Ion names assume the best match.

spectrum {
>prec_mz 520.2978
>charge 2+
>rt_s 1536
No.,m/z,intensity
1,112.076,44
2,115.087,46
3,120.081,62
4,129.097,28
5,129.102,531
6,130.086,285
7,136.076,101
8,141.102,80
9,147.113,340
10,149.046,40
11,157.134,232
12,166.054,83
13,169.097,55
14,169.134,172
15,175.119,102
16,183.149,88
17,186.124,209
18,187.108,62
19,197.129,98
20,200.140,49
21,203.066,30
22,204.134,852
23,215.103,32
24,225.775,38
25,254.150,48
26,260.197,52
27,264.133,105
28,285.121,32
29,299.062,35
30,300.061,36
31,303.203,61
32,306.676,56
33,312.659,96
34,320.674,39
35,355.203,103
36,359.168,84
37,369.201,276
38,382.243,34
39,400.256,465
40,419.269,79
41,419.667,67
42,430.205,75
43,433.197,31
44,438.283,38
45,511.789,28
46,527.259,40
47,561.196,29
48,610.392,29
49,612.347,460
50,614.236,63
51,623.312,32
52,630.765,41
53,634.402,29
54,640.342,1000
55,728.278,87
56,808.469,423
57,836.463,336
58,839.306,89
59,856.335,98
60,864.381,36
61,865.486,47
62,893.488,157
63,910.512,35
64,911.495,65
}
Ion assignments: 147.113 [y1 +K], 204.134 [y2 +G], 303.203 [y3 +V], 400.256 [y4 +P], 610.392 [y6 +PI], 419.269 [y8^2 +RA], 203.066 [b2 +SD], 359.168 [b3 +R], 430.205 [b4 +A], 527.259 [b5 +P], 264.133 [b5^2], 640.342 [b6 +I], 320.674 [b6^2], 369.201 [b7^2 +P], 836.463 [b8 +V], 893.488 [b9 +G], 129.102 [y1-H2O], 130.086 [y1-NH3], 186.124 [y2-H2O], 187.108 [y2-NH3], 382.243 [y4-H2O], 623.312 [b6-NH3], 612.347 [a6], 808.469 [a8], 865.486 [a9], 511.789 [parent-NH3^2], 141.102 [internal AP-CO], 169.097 [internal AP], 169.134 [internal PV-CO], 197.129 [internal PV], 254.150 [internal PVG], 438.283 [internal RAPI]
ID: SDRAPIPVGK (99%)
Monoisotopic mass: 1038.5822 Da; Bonds covered: 8 of 9; Stretches of unproven order: S1-D2

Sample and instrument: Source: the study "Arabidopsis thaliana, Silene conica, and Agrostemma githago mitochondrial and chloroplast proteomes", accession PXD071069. Protein cleavage by trypsin. Acquisition details: instrument Q Exactive HF, fragmentation HCD.